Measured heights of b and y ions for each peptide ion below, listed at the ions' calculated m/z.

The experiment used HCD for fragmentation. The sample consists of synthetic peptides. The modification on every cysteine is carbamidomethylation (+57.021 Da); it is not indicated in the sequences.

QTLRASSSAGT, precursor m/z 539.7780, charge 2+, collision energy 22
120.066  37 y1 / 177.087  68 y2 / 230.114  56 b2 / 248.124  13 y3 /
343.198  8 b3 / 416.220  21 b8^2 / 451.738  50 b9^2 / 480.249  100 b10^2 /
570.336  10 b5 / 657.368  15 b6 / 744.400  15 b7 / 831.432  37 b8 /
849.442  25 y9 / 902.469  88 b9 / 959.490  48 b10

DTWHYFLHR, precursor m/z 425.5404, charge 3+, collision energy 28
156.593  6 y2^2 / 175.119  21 y1 / 213.135  4 y3^2 / 217.082  12 b2 /
286.669  3 y4^2 / 312.178  41 y2 / 368.200  10 y5^2 / 425.262  44 y3 /
436.730  100 y6^2 / 529.770  60 y7^2 / 540.220  6 b4 / 572.330  33 y4 /
580.293  12 y8^2 / 703.283  6 b5 / 735.394  55 y5 / 850.352  5 b6 /
872.453  8 y6

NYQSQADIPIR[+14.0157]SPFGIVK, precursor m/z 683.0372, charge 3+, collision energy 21
278.114  31 b2 / 406.172  25 b3 / 493.204  6 b4 / 564.350  13 y10^2 /
620.892  15 y11^2 / 621.263  3 b5 / 678.406  17 y12^2 / 692.300  2 b6 /
713.924  30 y13^2 / 777.954  23 y14^2 / 807.327  3 b7 / 821.470  100 y15^2 /
885.499  98 y16^2 / 920.411  2 b8 / 967.031  2 y17^2

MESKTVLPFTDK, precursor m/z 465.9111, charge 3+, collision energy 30
147.113  16 y1 / 261.090  13 b2 / 262.140  8 y2 / 304.158  47 y5^2 /
338.670  2 b6^2 / 360.700  2 y6^2 / 363.187  28 y3 / 476.217  4 b4 /
510.256  21 y4 / 568.322  4 y10^2 / 577.265  6 b5 / 607.309  100 y5 /
632.843  4 y11^2 / 676.333  19 b6 / 720.393  9 y6 / 789.417  5 b7 /
819.461  2 y7 / 920.509  8 y8

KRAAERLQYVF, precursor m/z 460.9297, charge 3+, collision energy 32
166.086  59 y1 / 265.155  3 y2 / 285.203  2 b2 / 356.714  6 b6^2 /
413.256  10 b7^2 / 477.286  100 b8^2 / 556.320  2 b5 / 558.817  99 b9^2 /
608.352  30 b10^2 / 669.361  1 y5 / 1116.627  1 b9

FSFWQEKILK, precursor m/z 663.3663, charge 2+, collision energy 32
147.113  65 y1 / 235.108  56 b2 / 260.197  50 y2 / 373.281  21 y3 /
382.176  14 b3 / 472.782  45 y7^2 / 477.229  2 b7^2 / 501.376  27 y4 /
546.316  73 y8^2 / 568.255  11 b4 / 589.832  60 y9^2 / 630.419  44 y5 /
696.314  8 b5 / 758.477  82 y6 / 825.357  10 b6 / 944.556  100 y7 /
953.452  8 b7 / 1066.536  26 b8 / 1091.625  39 y8 / 1178.657  17 y9 /
1179.620  17 b9

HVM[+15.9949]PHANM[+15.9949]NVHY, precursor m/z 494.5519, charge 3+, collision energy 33
182.081  35 y1 / 237.135  56 b2 / 309.644  41 b5^2 / 319.140  87 y2 /
345.163  18 b6^2 / 384.170  17 b3 / 402.185  37 b7^2 / 475.702  41 b8^2 /
501.217  55 y8^2 / 532.251  9 y4 / 532.724  100 b9^2 / 549.743  17 y9^2 /
582.258  36 b10^2 / 618.282  15 b5 / 679.287  7 y5 / 689.319  6 b6 /
793.330  16 y6 / 864.367  20 y7

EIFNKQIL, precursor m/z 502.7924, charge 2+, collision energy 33
132.102  100 y1 / 245.186  30 y2 / 308.195  2 y5^2 / 373.245  9 y3 /
381.729  4 y6^2 / 501.340  30 y4 / 504.245  7 b4 / 615.382  22 y5 /
632.340  48 b5 / 760.399  74 b6 / 762.451  44 y6 / 873.483  11 b7

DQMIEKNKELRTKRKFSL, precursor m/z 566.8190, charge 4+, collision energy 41
132.102  23 y1 / 219.134  12 y2 / 244.093  100 b2 / 375.133  7 b3 /
383.580  4 y9^3 / 494.297  9 y4 / 507.307  4 y12^3 / 518.325  20 y8^2 /
550.005  16 y13^3 / 574.867  71 y9^2 / 593.020  17 y14^3 / 630.714  22 y15^3 /
639.388  41 y10^2 / 650.398  4 y5 / 674.394  19 y16^3 / 703.436  42 y11^2 /
760.457  90 y12^2 / 778.493  7 y6 / 824.504  83 y13^2 / 879.541  9 y7 /
889.026  99 y14^2 / 945.568  23 y15^2

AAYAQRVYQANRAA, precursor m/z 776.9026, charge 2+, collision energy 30
143.081  3 b2 / 306.145  28 b3 / 317.193  6 y3 / 377.182  16 b4 /
431.236  8 y4 / 502.273  12 y5 / 561.788  4 b10^2 / 630.332  16 y6 /
661.342  12 b6 / 696.860  76 b12^2 / 705.865  6 y12^2 / 732.379  23 b13^2 /
741.384  100 y13^2 / 760.410  15 b7 / 793.395  30 y7 / 892.464  23 y8 /
923.473  12 b8 / 1051.532  18 b9 / 1122.569  12 b10 / 1236.612  6 b11

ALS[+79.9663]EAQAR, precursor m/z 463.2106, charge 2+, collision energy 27
175.119  9 y1 / 185.128  43 b2 / 223.130  1 y4^2 / 246.156  14 y2 /
352.127  9 b3 / 374.215  34 y3 / 427.692  14 y7^2 / 445.252  71 y4 /
574.294  38 y5 / 741.293  100 y6

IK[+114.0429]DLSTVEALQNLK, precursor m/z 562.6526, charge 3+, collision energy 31
147.113  10 y1 / 260.197  7 y2 / 308.195  6 y5^2 / 343.713  3 y6^2 /
374.240  22 y3 / 386.714  2 b6^2 / 436.248  4 b7^2 / 457.769  3 y8^2 /
471.256  8 b3 / 500.769  7 b8^2 / 502.298  35 y4 / 536.288  3 b9^2 /
584.340  15 b4 / 615.382  48 y5 / 671.372  11 b5 / 686.420  78 y6 /
772.420  64 b6 / 815.462  100 y7 / 871.488  22 b7 / 914.531  10 y8 /
1000.531  5 b8 / 1015.578  1 y9 / 1071.568  6 b9

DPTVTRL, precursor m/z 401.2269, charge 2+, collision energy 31
132.102  9 y1 / 213.087  13 b2 / 288.203  8 y2 / 314.135  8 b3 /
335.680  2 b6^2 / 343.713  16 y6^2 / 389.251  63 y3 / 488.319  52 y4 /
589.367  100 y5 / 686.420  6 y6